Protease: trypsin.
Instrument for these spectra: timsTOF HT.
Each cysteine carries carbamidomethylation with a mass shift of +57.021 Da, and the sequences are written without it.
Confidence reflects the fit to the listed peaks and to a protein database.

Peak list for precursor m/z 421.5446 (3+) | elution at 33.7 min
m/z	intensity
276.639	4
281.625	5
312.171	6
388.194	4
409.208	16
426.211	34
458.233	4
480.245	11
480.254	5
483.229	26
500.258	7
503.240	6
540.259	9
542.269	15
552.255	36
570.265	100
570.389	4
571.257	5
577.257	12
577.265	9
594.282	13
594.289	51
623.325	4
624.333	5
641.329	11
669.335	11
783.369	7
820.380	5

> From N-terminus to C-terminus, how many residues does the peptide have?
The peptide is 12 residues long.

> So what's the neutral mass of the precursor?
The neutral mass is 1261.612 Da, from (m/z − 1.00728) × 3.

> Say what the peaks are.
409.208 → y3 +FDK
480.245 → y4 +A
594.289 → y5 +N
426.211 → b4
483.229 → b5 +G
570.265 → b6 +S
669.335 → b7 +V
783.369 → b8 +N
577.265 → y5-NH3
820.380 → y8-NH3
552.255 → b6-H2O
542.269 → a6

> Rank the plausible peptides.
RGPN[Deamidated]GSVNAFDK
Certainty: 90%

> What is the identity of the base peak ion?
The annotation at m/z 570.265 is b6, which stands for the first 6 residues (RGPNGS), charge 1+.

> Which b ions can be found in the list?
b4, b5, b6, b7 and b8.

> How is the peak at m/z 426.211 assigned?
The ion at m/z 426.211 is b4, corresponding to the first 4 residues (RGPN), charge 1+.